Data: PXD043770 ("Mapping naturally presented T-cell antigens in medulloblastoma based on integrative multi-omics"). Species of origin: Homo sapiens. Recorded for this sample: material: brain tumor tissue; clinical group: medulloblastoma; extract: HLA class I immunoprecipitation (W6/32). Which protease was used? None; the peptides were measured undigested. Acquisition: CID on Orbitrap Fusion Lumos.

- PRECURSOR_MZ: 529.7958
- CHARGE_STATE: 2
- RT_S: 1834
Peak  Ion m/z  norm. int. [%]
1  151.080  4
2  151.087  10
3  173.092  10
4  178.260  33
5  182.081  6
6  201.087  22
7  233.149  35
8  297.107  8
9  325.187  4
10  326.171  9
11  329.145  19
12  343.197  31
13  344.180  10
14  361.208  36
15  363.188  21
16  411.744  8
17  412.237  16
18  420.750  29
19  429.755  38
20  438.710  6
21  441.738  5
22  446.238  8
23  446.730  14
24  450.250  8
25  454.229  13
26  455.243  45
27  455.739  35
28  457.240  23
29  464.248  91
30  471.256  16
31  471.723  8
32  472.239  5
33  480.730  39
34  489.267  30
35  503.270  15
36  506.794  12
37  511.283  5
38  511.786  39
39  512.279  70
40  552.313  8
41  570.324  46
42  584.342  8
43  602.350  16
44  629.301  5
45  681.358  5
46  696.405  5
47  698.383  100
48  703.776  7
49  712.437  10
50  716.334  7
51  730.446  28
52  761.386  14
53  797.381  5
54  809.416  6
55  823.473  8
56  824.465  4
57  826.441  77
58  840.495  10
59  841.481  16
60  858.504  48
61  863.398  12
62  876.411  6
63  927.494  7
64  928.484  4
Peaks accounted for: y2 +TL = 233.149, y3 +Q = 361.208, y4 +Q = 489.267, y5 +L = 602.350, y6 +K = 730.446, y7 +Q = 858.504, y7++ = 429.755, b2 +AE = 201.087, b3 +Q = 329.145, b4 +K = 457.240, b5 +L = 570.324, b6 +Q = 698.383, b7 +Q = 826.441, b8 +T = 927.494, b8++ = 464.248, y3-H2O = 343.197, y3-NH3 = 344.180, y4-H2O = 471.256, y4-NH3 = 472.239, y5-H2O = 584.342, y6-H2O = 712.437, y7-H2O = 840.495, y7-NH3 = 841.481, y7-H2O++ = 420.750, b5-H2O = 552.313, b6-NH3 = 681.358, b7-NH3 = 809.416, b8-H2O++ = 455.243, b8-NH3++ = 455.739, a2 = 173.092
Assignment: AEQKLQQTL (confidence 0.99)
Modifications: none | Matched intensity: 66% | Backbone bonds with an ion: 7 of 8 | Organism: Homo sapiens | Neutral mass: 1057.577 Da | Residues the ladder does not order: A1-E2